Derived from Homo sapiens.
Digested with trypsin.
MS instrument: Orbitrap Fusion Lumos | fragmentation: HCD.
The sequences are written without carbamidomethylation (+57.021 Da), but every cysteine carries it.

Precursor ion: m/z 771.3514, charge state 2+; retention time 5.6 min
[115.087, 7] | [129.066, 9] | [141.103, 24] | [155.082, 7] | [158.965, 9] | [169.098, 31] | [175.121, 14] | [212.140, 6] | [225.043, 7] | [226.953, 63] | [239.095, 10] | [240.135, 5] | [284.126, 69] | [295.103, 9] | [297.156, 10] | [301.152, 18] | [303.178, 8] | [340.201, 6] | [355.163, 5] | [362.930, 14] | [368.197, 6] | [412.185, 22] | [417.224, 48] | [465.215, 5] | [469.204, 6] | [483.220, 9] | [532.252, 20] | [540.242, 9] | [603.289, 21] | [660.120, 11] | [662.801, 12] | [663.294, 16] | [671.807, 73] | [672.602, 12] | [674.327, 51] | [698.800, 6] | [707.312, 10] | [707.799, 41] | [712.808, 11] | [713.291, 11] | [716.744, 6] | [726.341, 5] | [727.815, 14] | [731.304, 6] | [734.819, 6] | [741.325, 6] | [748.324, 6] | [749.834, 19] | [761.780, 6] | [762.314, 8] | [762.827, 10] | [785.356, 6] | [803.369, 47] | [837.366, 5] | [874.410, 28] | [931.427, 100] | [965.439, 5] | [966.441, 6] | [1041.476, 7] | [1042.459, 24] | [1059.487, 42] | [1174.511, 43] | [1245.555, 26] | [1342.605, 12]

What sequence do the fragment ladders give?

Precursor (2+) at m/z 771.3514: neutral mass 1540.688 Da.

Reading from the C-terminal end, the y series starts at water plus a proton (19.018):
y1 175.121: +156.103 = R
y2 303.178: +128.057 = Q
y3 417.224: +114.046 = N
y4 532.252: +115.028 = D
y5 603.289: +71.037 = A
y6 674.327: +71.038 = A
y7 803.369: +129.042 = E
y8 874.410: +71.041 = A
y9 931.427: +57.017 = G
y10 1059.487: +128.060 = Q
y11 1174.511: +115.024 = D
y12 1245.555: +71.044 = A
y13 1342.605: +97.050 = P
Last y ion to MH+: 199.09 = a gap (could be A + Q, in either order)

b series, N-terminal residue first, counted from a proton (1.007):
b? 129.066: +128.059 = a gap (could be Q, or A + G, in either order)
b? 297.156: +168.090 = a gap (could be A + P, in either order)
b? 368.197: +71.041 = A
b? 483.220: +115.023 = D

Joining the ladders at b 129.066 and y 1342.605: 71.03 = A

Partial sequence: (128.059 Da)APADQGAEAADNQR.

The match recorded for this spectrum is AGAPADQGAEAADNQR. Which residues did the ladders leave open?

Gap 128.059 -> AG (128.059)
Total: 1540.687 Da calculated, 1540.688 Da from the precursor.

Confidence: 99%
Annotation:
mz,ion
931.427,y9
671.807,y13++
284.126,internal-PAD
674.327,y6
417.224,y3
803.369,y7
1174.511,y11
1059.487,y10
169.098,internal-AP
874.410,y8
1245.555,y12
141.103,internal-AP-CO
1042.459,y10-NH3
412.185,internal-PADQ
603.289,y5
532.252,y4
663.294,y13-NH3++
175.121,y1
662.801,y13-H2O++
1342.605,y13
297.156,b4
129.066,b2
540.242,internal-PADQGA
483.220,b6
303.178,y2
1041.476,y10-H2O
785.356,y7-H2O
340.201,a5
368.197,b5
469.204,internal-PADQG
465.215,b6-H2O
355.163,internal-APAD
240.135,internal-APA